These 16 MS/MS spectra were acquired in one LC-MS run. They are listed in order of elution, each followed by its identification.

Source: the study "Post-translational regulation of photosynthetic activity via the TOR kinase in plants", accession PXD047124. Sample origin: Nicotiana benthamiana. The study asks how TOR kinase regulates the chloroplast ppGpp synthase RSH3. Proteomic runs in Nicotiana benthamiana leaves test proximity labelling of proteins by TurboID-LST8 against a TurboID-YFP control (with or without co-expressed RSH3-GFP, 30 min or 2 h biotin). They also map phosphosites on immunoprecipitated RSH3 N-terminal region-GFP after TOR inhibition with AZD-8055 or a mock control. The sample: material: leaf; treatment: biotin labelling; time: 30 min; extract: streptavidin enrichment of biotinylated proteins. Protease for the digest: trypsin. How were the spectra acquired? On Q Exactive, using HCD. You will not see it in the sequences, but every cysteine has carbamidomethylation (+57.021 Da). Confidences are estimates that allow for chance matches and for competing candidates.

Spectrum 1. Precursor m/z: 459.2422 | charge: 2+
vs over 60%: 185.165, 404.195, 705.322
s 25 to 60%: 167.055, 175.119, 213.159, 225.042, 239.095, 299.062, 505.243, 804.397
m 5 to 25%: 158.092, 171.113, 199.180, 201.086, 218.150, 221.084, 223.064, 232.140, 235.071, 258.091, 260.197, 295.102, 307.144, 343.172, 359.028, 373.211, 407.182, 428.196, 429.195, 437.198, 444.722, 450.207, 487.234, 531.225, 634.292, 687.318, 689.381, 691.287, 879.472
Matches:
#1 LVAETPCK: 99%
Monoisotopic mass: 916.4688 Da; Mass error: +1.1 ppm
Fragment ions: 307.14 -> y2; 404.20 -> y3; 505.24 -> y4; 705.32 -> y6; 804.40 -> y7; 213.16 -> b2; 487.23 -> y4-H2O; 687.32 -> y6-H2O; 185.17 -> a2; 171.11 -> int. VA; 201.09 -> int. AE; 258.09 -> int. PC

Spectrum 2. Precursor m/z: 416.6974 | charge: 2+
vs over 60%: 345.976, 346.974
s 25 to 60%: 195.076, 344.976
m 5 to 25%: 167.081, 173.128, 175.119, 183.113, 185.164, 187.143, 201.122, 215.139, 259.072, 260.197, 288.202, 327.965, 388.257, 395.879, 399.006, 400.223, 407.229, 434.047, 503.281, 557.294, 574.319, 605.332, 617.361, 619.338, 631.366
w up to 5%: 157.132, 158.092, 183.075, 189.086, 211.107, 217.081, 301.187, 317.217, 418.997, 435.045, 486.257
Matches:
#1 (-17.03)-QM(+15.99)ADAGIK: 90%
Monoisotopic mass: 831.3797 Da; Mass error: +0.7 ppm
Fragment ions: 260.20 -> y2; 317.22 -> y3; 388.26 -> y4; 503.28 -> y5; 574.32 -> y6; 259.07 -> b2; 486.26 -> y5-NH3; 557.29 -> y6-NH3; 195.08 -> b2-CH4SO

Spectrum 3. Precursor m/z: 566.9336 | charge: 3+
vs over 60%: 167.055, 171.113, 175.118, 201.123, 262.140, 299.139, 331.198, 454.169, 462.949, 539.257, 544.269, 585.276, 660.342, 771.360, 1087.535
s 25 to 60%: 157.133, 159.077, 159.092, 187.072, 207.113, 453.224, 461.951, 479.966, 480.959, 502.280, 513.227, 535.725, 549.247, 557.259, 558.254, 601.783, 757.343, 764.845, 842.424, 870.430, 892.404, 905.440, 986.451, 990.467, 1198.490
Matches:
#1 AVYYDPETGKEDPSK: 90%
Monoisotopic mass: 1697.7784 Da; Mass error: +0.3 ppm
Fragment ions: 331.20 -> y3; 990.47 -> y9; 1087.54 -> y10; 544.27 -> y10++; 601.78 -> y11++; 764.85 -> y13++; 171.11 -> b2; 557.26 -> y5-H2O

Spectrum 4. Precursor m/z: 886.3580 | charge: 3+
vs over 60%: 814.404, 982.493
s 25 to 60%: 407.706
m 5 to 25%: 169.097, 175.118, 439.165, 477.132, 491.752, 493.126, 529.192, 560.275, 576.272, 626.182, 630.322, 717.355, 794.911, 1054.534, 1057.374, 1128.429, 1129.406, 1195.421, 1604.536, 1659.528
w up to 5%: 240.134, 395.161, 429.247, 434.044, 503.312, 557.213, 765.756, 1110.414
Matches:
#1 M(+15.99)YQGAGGDM(+15.99)GGAMDDDAPAPSGGSGAGPK: 85%
#2 other: 15%
Monoisotopic mass: 2656.0476 Da; Mass error: +1.7 ppm
Fragment ions: 429.25 -> y5; 630.32 -> y8; 717.36 -> y9; 814.40 -> y10; 407.71 -> y10++; 982.49 -> y12; 491.75 -> y12++; 439.17 -> b3; 1057.37 -> b11; 1604.54 -> b16; 576.27 -> y14-NH3++; 169.10 -> int. AP; 240.13 -> int. APA; 477.13 -> int. MDDD

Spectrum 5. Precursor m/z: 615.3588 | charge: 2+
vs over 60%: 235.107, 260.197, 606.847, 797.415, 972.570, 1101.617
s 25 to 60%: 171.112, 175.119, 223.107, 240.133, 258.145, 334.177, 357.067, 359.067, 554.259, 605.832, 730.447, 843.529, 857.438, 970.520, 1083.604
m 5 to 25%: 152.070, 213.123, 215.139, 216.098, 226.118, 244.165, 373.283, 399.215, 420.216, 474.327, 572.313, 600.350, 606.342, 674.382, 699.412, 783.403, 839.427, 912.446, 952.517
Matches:
#1 KEELQQTILK: 99%
Monoisotopic mass: 1228.7027 Da; Mass error: +0.3 ppm
Fragment ions: 260.20 -> y2; 373.28 -> y3; 474.33 -> y4; 730.45 -> y6; 843.53 -> y7; 972.57 -> y8; 1101.62 -> y9; 258.15 -> b2; 857.44 -> b7; 970.52 -> b8; 1083.60 -> b9; 240.13 -> b2-H2O; 839.43 -> b7-H2O; 420.22 -> b7-H2O++; 952.52 -> b8-H2O; 606.85 -> prec-NH3++; 215.14 -> int. TI

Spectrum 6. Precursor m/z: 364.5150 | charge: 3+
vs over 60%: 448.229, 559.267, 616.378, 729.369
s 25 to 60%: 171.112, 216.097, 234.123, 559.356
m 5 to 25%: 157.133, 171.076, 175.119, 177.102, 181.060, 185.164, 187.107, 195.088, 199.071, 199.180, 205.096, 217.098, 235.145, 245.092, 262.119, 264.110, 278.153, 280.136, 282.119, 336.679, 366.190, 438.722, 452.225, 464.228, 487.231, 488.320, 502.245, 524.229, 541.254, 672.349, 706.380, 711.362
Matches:
#1 TNFGIGHSMK: 99%
Monoisotopic mass: 1090.5230 Da; Mass error: +0.2 ppm
Fragment ions: 278.15 -> y2; 502.25 -> y4; 559.27 -> y5; 280.14 -> y5++; 672.35 -> y6; 336.68 -> y6++; 729.37 -> y7; 438.72 -> y8++; 216.10 -> b2; 541.25 -> y5-H2O; 711.36 -> y7-H2O; 487.23 -> y9-NH3++; 199.07 -> b2-NH3; 264.11 -> int. GHS-H2O; 282.12 -> int. GHS

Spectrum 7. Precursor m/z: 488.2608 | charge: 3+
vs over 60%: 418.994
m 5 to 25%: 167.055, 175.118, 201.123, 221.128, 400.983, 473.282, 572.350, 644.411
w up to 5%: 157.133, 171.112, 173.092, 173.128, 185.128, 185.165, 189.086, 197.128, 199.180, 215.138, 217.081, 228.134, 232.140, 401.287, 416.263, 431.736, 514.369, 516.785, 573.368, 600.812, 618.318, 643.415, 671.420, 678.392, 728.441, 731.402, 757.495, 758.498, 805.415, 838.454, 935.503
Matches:
#1 ATGLDNYGVVGLQR: 90%
Monoisotopic mass: 1461.7576 Da; Mass error: +2.0 ppm
Fragment ions: 175.12 -> y1; 416.26 -> y3; 473.28 -> y4; 572.35 -> y5; 671.42 -> y6; 728.44 -> y7; 173.09 -> b2

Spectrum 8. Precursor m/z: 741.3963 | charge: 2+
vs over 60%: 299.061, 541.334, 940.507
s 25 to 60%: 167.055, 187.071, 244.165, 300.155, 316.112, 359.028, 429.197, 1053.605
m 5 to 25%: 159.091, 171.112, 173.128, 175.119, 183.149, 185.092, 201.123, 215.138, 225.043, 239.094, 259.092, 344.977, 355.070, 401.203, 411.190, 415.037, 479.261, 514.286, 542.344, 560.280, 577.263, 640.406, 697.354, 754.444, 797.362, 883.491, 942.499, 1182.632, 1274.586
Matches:
#1 LAEELGDNVPSLPK: 90%
Monoisotopic mass: 1480.7773 Da; Mass error: +0.5 ppm
Fragment ions: 244.17 -> y2; 541.33 -> y5; 640.41 -> y6; 754.44 -> y7

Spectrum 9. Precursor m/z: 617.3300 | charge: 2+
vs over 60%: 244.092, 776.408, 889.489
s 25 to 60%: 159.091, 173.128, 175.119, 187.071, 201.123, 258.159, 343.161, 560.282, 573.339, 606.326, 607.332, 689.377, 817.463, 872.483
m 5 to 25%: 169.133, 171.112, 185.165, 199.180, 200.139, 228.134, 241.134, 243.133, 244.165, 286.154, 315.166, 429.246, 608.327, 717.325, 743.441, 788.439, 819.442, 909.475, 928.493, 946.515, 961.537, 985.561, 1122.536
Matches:
#1 M(+15.99)TLEEALAIAR: 90%
Monoisotopic mass: 1232.6435 Da; Mass error: +1.6 ppm
Fragment ions: 175.12 -> y1; 743.44 -> y7; 872.48 -> y8; 985.56 -> y9; 608.33 -> prec-H2O++

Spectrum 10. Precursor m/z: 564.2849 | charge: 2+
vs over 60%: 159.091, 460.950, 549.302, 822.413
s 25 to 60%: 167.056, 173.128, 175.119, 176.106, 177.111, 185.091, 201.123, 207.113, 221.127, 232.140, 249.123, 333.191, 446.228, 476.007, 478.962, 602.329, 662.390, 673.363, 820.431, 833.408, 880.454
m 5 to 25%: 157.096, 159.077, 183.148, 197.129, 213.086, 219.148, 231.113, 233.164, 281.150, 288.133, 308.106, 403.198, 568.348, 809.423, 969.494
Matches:
#1 ASFCLPSFAK: 90%
Monoisotopic mass: 1126.5481 Da; Mass error: +6.3 ppm
Fragment ions: 549.30 -> y5; 662.39 -> y6; 822.41 -> y7; 969.49 -> y8; 159.08 -> b2; 201.12 -> y2-NH3; 403.20 -> y7-NH3++; 288.13 -> b3-H2O

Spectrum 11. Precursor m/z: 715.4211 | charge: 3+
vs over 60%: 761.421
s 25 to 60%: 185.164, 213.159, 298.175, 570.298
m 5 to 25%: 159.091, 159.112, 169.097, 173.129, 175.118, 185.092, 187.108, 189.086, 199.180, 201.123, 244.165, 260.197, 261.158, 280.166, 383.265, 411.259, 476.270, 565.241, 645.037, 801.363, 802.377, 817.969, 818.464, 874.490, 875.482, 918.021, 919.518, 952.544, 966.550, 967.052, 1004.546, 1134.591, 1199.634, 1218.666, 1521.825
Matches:
#1 VLPSIIPILSQGLKDPNPSR: 90%
Monoisotopic mass: 2143.2365 Da; Mass error: +2.3 ppm
Fragment ions: 175.12 -> y1; 570.30 -> y5; 1521.83 -> y14; 761.42 -> y14++; 817.97 -> y15++; 918.02 -> y17++; 966.55 -> y18++; 213.16 -> b2; 185.16 -> a2; 173.13 -> int. SI-CO; 185.09 -> int. PS; 201.12 -> int. SI; 280.17 -> int. LPS-H2O; 298.18 -> int. LPS; 411.26 -> int. LPSI; 818.46 -> y15++ isotope; 967.05 -> y18++ isotope

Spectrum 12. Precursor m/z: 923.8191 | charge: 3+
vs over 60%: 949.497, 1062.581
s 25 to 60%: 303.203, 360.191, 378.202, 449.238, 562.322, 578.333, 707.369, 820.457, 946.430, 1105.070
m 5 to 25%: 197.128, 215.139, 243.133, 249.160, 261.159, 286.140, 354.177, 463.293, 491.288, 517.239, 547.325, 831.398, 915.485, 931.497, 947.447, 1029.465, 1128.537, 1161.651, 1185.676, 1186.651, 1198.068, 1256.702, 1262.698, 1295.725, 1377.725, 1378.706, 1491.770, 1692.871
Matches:
#1 ITYIAPAGQYSLNDTVLELEFQGVK: 99%
Monoisotopic mass: 2768.4273 Da; Mass error: +3.0 ppm
Fragment ions: 303.20 -> y3; 578.33 -> y5; 707.37 -> y6; 820.46 -> y7; 949.50 -> y8; 1062.58 -> y9; 1161.65 -> y10; 1262.70 -> y11; 1377.73 -> y12; 1491.77 -> y13; 215.14 -> b2; 378.20 -> b3; 491.29 -> b4; 562.32 -> b5; 915.49 -> b9; 197.13 -> b2-H2O; 360.19 -> b3-H2O; 463.29 -> a4; 243.13 -> int. LE; 354.18 -> int. PAGQ; 449.24 -> int. TYIA; 517.24 -> int. PAGQY

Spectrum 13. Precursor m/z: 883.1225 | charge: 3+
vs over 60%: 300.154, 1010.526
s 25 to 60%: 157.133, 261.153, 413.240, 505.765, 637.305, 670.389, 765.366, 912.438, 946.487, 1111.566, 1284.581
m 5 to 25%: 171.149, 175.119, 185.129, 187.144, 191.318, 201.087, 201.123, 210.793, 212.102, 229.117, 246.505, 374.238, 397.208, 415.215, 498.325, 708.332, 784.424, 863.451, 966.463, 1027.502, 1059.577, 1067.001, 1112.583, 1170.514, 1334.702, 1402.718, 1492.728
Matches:
#1 AIDLLYDAALVSSGFTPENPAQLGGK: 90%
Monoisotopic mass: 2646.3541 Da; Mass error: -3.2 ppm
Fragment ions: 261.15 -> y3; 374.24 -> y4; 670.39 -> y7; 784.42 -> y8; 1010.53 -> y10; 505.77 -> y10++; 1111.57 -> y11; 1402.72 -> y14; 185.13 -> b2; 300.15 -> b3; 413.24 -> b4; 946.49 -> b9; 1059.58 -> b10; 157.13 -> a2; 201.12 -> int. ID-CO; 212.10 -> int. NP; 229.12 -> int. ID

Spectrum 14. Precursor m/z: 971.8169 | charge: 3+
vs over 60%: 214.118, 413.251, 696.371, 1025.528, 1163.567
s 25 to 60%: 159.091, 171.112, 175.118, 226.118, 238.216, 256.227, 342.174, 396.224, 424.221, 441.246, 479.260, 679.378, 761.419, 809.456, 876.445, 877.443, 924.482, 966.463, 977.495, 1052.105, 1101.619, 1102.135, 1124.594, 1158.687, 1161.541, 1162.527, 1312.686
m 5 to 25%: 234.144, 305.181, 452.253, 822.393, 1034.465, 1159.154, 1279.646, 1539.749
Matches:
#1 GLNGVPDVVECSFVQSTVTDLPFFASK: 90%
Monoisotopic mass: 2912.4266 Da; Mass error: +0.8 ppm
Fragment ions: 234.14 -> y2; 305.18 -> y3; 452.25 -> y4; 696.37 -> y6; 809.46 -> y7; 924.48 -> y8; 1025.53 -> y9; 1124.59 -> y10; 1312.69 -> y12; 171.11 -> b2; 342.17 -> b4; 441.25 -> b5; 396.22 -> y7-H2O++; 424.22 -> b5-NH3; 413.25 -> a5

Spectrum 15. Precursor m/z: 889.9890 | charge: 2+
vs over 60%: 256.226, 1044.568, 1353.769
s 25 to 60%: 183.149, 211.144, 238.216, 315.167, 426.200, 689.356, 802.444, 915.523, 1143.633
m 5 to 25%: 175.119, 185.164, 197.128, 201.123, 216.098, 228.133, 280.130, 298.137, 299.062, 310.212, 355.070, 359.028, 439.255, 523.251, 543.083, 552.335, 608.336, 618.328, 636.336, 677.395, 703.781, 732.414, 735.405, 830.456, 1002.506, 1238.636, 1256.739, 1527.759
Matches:
#1 (-17.03)-QSVQPLVEILNTGLER: 99%
Monoisotopic mass: 1777.9574 Da; Mass error: +3.4 ppm
Fragment ions: 175.12 -> y1; 689.36 -> y6; 802.44 -> y7; 915.52 -> y8; 1044.57 -> y9; 1143.63 -> y10; 1256.74 -> y11; 1353.77 -> y12; 677.40 -> y12++; 298.14 -> b3; 426.20 -> b4; 523.25 -> b5; 636.34 -> b6; 735.41 -> b7; 732.41 -> y13-H2O++; 280.13 -> b3-H2O; 618.33 -> b6-H2O; 608.34 -> a6; 183.15 -> int. PL-CO; 211.14 -> int. PL; 216.10 -> int. NT; 228.13 -> int. VQ; 310.21 -> int. PLV; 315.17 -> int. SVQ; 439.26 -> int. PLVE

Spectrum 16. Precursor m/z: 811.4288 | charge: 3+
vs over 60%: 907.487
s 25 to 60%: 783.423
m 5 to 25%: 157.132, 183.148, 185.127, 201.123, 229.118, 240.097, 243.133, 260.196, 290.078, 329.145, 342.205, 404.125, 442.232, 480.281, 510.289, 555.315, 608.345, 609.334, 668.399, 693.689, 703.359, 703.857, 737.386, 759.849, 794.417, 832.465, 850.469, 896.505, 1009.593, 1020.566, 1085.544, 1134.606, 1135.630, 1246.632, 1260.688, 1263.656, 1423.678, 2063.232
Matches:
#1 LAEQLLDLLCENLGLEQGYLK: 99%
Monoisotopic mass: 2431.2669 Da; Mass error: -0.9 ppm
Fragment ions: 260.20 -> y2; 480.28 -> y4; 608.35 -> y5; 737.39 -> y6; 850.47 -> y7; 907.49 -> y8; 1020.57 -> y9; 1134.61 -> y10; 1263.66 -> y11; 1423.68 -> y12; 185.13 -> b2; 442.23 -> b4; 555.32 -> b5; 668.40 -> b6; 783.42 -> b7; 896.51 -> b8; 1009.59 -> b9; 832.47 -> y7-H2O; 1246.63 -> y11-NH3; 157.13 -> a2; 201.12 -> int. LD-CO; 229.12 -> int. LD; 243.13 -> int. LE; 290.08 -> int. CE; 329.15 -> int. AEQ; 342.21 -> int. LLD; 404.13 -> int. CEN